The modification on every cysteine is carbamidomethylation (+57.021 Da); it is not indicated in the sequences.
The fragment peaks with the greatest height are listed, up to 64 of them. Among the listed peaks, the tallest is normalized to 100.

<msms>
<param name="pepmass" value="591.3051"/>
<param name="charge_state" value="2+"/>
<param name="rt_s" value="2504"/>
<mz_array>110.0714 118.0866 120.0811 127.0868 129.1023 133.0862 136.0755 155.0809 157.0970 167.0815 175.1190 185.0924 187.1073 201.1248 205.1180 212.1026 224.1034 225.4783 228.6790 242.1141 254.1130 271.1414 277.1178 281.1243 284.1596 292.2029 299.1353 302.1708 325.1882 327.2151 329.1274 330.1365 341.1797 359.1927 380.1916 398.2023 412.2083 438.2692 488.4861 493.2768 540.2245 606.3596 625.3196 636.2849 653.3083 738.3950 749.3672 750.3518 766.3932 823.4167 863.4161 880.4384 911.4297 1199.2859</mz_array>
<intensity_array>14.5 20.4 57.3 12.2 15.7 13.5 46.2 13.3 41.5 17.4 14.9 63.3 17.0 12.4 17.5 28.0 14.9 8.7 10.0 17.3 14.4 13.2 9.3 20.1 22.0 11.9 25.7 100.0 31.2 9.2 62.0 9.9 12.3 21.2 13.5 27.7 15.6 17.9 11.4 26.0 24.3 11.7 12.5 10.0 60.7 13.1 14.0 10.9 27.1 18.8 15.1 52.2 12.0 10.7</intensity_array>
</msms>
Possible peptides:
* CPAPNLLGGPSV, probability 0.99
PTMs: only the fixed ones | Calculated mass: 1180.5910 Da | Explained intensity: 71% | Bonds covered: 8 of 11 | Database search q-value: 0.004 | Measured neutral mass: 1180.596 Da | Cleavage: one end was not made by the enzyme | Order not shown by the fragments: C1-A3, P4-N5
Peak assignments: y1 at 118.0866; internal GP-CO at 127.0868; internal GP at 155.0809; internal PS-CO at 157.0970; internal PS-H2O at 167.0815; internal PS at 185.0924; y2-H2O at 187.1073; y2 at 205.1180; internal PN at 212.1026; internal GPS-H2O at 224.1034; internal GPS at 242.1141; y3-H2O at 284.1596; internal GGPS at 299.1353; y3 at 302.1708; internal PNL at 325.1882; b3 at 329.1274; y4-H2O at 341.1797; y4 at 359.1927; internal PAPN at 380.1916; y5-H2O at 398.2023; internal PNLL at 438.2692; internal PAPNL at 493.2768; b5 at 540.2245; internal PAPNLL at 606.3596; b6-NH3 at 636.2849; b6 at 653.3083; a7 at 738.3950; b7-NH3 at 749.3672; b7 at 766.3932; b8 at 823.4167; b9-NH3 at 863.4161; b9 at 880.4384

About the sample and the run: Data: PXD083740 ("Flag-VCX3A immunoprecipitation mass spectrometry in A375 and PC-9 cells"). The sample was obtained from Homo sapiens. Sample details: material: nuclear extract; genotype: doxycycline-inducible 3xFlag-VCX3A; extract: anti-Flag immunoprecipitate. Digest: trypsin. Setup: Q Exactive HF, HCD.